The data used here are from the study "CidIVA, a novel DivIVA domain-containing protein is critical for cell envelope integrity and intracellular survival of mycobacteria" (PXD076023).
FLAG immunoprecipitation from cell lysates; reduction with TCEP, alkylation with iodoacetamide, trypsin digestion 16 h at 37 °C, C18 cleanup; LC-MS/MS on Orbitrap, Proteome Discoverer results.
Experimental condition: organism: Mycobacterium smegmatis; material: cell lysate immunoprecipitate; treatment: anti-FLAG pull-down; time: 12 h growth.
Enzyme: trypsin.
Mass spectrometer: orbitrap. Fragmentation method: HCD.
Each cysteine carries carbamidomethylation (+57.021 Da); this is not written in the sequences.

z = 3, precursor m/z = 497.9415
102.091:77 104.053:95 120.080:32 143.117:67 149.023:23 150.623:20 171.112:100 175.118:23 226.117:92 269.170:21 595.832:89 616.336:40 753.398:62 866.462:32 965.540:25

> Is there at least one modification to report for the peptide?
None to report.

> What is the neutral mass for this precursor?
1490.803 Da, the result of (m/z minus 1.00728) times 3.

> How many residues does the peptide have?
Length: 13 residues.

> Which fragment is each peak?
Imm-M (104.053), a_2 (143.117), b_2 (171.112), y_1 (175.118), int(PQ) (226.117), y_10^2 (595.832), y_5 (616.336), y_6 (753.398), y_8 (965.540)

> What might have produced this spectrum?
VAMPQVLHDVVQR (0.99)

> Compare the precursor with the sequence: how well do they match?
m/z (calc) = 497.9415; error = -0.1 ppm.

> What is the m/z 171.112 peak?
The annotation at m/z 171.112 is b_2, which stands for the first 2 residues (VA), charge 1+.

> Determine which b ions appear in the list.
b2.

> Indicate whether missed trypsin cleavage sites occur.
Missed cleavages: none.